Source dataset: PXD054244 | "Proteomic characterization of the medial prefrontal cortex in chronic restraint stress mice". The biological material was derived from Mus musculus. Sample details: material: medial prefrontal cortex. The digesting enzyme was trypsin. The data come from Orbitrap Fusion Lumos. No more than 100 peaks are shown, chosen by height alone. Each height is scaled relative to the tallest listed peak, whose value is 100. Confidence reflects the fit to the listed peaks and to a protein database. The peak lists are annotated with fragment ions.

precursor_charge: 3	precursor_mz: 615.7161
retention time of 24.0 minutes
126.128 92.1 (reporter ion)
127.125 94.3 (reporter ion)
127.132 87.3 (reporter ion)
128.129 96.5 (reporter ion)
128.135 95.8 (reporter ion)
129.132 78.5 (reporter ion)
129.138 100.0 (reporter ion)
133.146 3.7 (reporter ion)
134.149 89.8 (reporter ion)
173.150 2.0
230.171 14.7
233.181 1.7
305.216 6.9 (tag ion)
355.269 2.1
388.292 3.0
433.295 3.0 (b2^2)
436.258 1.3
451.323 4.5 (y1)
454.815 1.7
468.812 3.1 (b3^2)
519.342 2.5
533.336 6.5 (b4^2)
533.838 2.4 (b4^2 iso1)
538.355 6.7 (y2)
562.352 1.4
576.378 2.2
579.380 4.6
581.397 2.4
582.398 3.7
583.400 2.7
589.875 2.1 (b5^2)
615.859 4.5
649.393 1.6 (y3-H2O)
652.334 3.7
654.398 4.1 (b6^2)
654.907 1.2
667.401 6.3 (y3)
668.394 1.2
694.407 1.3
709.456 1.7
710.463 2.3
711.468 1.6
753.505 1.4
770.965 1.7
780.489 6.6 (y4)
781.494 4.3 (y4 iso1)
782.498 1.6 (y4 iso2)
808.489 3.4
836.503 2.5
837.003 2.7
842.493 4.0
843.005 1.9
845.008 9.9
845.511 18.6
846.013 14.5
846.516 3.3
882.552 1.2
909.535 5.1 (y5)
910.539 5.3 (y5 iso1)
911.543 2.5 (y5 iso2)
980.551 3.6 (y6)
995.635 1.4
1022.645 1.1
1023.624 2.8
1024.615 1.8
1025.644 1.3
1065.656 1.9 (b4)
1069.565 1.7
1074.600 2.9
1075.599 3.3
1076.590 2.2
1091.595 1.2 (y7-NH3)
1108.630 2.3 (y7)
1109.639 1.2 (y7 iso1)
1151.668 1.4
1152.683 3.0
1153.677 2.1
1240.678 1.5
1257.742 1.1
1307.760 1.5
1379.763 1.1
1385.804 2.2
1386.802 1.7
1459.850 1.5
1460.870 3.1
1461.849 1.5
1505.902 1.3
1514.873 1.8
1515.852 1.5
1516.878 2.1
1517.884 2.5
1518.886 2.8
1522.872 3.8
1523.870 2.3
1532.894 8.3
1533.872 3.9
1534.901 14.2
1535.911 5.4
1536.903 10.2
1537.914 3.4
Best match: [TMTpro]-K[TMTpro]QAEIESK[TMTpro] [99%]
Calculated monoisotopic mass: 1844.1189 Da
Mass error: +4.1 ppm
Backbone bonds with an ion: 7 of 7
Protein's organism: Mus musculus
Precursor neutral mass: 1844.126 Da
Residues the ladder does not order: none